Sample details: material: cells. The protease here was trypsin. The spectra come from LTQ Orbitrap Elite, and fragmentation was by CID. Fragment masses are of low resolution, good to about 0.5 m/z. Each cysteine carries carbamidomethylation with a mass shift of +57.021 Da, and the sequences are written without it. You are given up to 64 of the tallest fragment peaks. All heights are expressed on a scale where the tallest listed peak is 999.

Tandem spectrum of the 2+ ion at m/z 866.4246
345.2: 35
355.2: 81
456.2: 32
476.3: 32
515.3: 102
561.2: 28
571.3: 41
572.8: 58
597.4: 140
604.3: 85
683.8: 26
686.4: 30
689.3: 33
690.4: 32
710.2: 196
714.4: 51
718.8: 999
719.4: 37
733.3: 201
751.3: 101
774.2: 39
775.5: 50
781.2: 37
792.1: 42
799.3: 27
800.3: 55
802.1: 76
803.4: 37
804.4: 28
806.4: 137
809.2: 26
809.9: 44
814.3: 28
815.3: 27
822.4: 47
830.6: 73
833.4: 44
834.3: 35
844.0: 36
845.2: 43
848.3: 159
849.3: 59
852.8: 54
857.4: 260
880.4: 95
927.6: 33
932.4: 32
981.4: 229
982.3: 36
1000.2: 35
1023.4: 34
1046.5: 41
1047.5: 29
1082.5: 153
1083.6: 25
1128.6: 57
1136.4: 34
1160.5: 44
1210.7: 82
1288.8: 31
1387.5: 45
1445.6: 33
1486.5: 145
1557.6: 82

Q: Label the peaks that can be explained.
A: 345.2 = y3, 476.3 = y4, 604.3 = y5, 718.8 = y12^2, 733.3 = y6, 751.3 = b7, 775.5 = y13^2, 857.4 = parent-H2O^2, 880.4 = y7, 981.4 = y8, 982.3 = y8+i, 1082.5 = y9, 1083.6 = y9+i, 1128.6 = b10, 1210.7 = y10, 1387.5 = b12, 1486.5 = b13, 1557.6 = b14

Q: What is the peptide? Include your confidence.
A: [-17.0265]-QAIPEQTTFEQMVAR
Match probability: 0.99
Could also be: none